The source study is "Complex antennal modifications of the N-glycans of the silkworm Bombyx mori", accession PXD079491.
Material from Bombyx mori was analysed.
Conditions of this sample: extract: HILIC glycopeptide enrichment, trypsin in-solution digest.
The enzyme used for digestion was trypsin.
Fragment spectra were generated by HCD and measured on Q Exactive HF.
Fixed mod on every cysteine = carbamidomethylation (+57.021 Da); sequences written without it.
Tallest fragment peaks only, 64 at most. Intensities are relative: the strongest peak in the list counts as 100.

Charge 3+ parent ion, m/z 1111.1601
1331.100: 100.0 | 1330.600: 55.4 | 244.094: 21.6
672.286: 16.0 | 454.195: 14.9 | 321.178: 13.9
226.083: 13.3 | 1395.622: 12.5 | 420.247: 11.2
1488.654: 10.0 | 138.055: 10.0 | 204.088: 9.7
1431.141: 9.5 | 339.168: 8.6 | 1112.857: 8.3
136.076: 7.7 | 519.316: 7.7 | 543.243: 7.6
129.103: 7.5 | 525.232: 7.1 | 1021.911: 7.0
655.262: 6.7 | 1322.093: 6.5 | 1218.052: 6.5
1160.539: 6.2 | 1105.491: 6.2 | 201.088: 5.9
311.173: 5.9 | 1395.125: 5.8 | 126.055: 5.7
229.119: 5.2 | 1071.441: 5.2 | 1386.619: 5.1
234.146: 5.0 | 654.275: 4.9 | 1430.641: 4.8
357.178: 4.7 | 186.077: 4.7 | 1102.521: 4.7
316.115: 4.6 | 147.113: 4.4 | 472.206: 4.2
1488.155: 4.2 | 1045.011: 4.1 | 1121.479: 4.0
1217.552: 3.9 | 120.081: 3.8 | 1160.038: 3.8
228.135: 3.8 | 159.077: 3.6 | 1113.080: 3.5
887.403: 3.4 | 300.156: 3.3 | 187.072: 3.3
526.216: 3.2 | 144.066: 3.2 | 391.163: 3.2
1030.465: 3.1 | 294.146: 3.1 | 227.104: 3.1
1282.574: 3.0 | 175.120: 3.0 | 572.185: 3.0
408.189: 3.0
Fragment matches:
147.11	y(1)
234.15	y(2)
321.18	y(3)
420.25	y(4)
519.32	y(5)
1045.01	y(18)^2
1102.52	y(19)^2
1160.04	y(20)^2
1217.55	y(21)^2
1330.60	y(23)^2
1395.13	y(24)^2
1430.64	y(25)^2
1488.16	y(26)^2
244.09	b(2)
357.18	b(3)
472.21	b(4)
543.24	b(5)
672.29	b(6)
129.10	y(1)-H2O
1322.09	y(23)-NH3^2
1386.62	y(24)-NH3^2
226.08	b(2)-H2O
339.17	b(3)-H2O
454.20	b(4)-H2O
525.23	b(5)-H2O
526.22	b(5)-NH3
654.28	b(6)-H2O
655.26	b(6)-NH3
1105.49	prec-NH3^3
159.08	internal DA-CO
187.07	internal DA
201.09	internal AE
227.10	internal EP
228.14	internal NL
229.12	internal LD
300.16	internal LDA
316.12	internal DAE
572.19	internal PEDDD
1160.54	y(20)^2 iso1
1218.05	y(21)^2 iso1
1331.10	y(23)^2 iso1
1395.62	y(24)^2 iso1
1431.14	y(25)^2 iso1
1488.65	y(26)^2 iso1
Likeliest peptide: ENLDAEPEDDDQNEENRLEEAEEVVVSSK (confident)
Formula: C134H211N37O62; Calculated mass: 3330.4495 Da; Precursor mass error: +2.7 ppm; Cleavages seen: 14 of 28; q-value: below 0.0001; Neutral mass: 3330.458 Da; Order not fixed by the main ion series: E1-N2, P7-E8, Q12-V24